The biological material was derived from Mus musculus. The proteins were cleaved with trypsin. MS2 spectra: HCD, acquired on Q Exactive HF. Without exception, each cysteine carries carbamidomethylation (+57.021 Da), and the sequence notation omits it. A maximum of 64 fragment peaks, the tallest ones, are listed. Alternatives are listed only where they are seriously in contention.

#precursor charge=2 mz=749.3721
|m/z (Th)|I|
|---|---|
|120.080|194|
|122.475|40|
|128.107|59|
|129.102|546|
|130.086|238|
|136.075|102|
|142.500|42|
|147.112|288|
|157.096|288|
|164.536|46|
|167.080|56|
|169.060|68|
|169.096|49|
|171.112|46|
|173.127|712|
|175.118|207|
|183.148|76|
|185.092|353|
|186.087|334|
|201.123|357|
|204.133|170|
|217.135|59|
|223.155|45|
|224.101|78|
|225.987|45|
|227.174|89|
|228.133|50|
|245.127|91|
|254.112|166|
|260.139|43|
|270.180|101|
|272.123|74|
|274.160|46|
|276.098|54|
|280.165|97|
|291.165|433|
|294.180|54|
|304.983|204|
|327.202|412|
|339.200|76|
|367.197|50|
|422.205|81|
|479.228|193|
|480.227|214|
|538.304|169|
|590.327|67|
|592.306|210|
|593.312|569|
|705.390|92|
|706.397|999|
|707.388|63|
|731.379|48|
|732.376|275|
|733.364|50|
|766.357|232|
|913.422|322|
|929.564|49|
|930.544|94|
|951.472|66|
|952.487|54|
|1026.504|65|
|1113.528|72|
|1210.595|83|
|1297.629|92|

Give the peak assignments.
y1 (147.112) | y7 (766.357) | y8 (913.422) | y9 (1026.504) | y10 (1113.528) | y11 (1210.595) | y12 (1297.629) | b2 (201.123) | y1-H2O (129.102) | y1-NH3 (130.086) | b4-H2O (367.197) | a2 (173.127) | int SPS-H2O (254.112) | int SPS (272.123) | imm. F (120.080)

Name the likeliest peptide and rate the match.
SISPSIFGGMDMKK
Estimated probability: 0.99

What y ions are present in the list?
y1, y7, y8, y9, y10, y11 and y12.

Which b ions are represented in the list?
b2.

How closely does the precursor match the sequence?
The theoretical value, m/z 749.3756, yields a relative error of -4.7 ppm.